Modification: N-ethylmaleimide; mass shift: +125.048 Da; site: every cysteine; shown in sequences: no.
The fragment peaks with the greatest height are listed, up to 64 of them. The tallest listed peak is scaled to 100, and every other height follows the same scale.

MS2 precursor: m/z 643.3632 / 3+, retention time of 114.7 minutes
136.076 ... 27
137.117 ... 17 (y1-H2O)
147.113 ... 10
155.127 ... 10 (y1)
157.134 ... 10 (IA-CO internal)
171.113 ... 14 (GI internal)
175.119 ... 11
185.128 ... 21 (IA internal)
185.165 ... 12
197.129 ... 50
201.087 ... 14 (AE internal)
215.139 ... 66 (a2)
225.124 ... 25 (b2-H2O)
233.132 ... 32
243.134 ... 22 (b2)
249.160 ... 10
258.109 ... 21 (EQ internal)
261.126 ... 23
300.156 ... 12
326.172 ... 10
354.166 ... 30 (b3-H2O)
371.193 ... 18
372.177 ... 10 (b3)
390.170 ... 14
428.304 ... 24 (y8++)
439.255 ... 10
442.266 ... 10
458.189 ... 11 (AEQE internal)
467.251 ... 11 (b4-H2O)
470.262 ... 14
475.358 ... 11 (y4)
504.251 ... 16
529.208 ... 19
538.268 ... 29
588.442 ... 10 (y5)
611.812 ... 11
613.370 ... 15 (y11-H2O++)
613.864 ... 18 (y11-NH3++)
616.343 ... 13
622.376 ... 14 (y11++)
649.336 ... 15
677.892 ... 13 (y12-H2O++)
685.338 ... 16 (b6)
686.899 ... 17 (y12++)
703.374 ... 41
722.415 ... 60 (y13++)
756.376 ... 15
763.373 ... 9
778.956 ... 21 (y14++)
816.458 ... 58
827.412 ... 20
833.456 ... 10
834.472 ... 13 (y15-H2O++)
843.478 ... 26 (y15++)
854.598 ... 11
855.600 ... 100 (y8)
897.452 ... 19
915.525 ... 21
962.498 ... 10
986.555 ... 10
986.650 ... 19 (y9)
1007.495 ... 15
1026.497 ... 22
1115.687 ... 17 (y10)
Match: EIEIAEQEMPGIIALK(+8)K(+8), probability 99%
Modifications: a heavy SILAC label on K16 and a heavy SILAC label on K17
Monoisotopic mass: 1927.0671 Da
Error: +0.3 ppm
Intensity explained: 52%
Cleavages seen: 11 of 16
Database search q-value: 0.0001
Protein's organism: Drosophila melanogaster
Measured neutral mass: 1927.068 Da
Order taken from the database: E1-I2, P10-I12, A14-K16

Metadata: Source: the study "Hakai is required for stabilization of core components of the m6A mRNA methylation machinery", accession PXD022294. This one is from Drosophila melanogaster. The sample: strain: S2R+; material: cells; silac mix: Hakai knockdown (heavy) vs lacZ control knockdown (light), forward. Digestion enzyme: trypsin. Spectra were recorded on Q Exactive Plus using HCD fragmentation.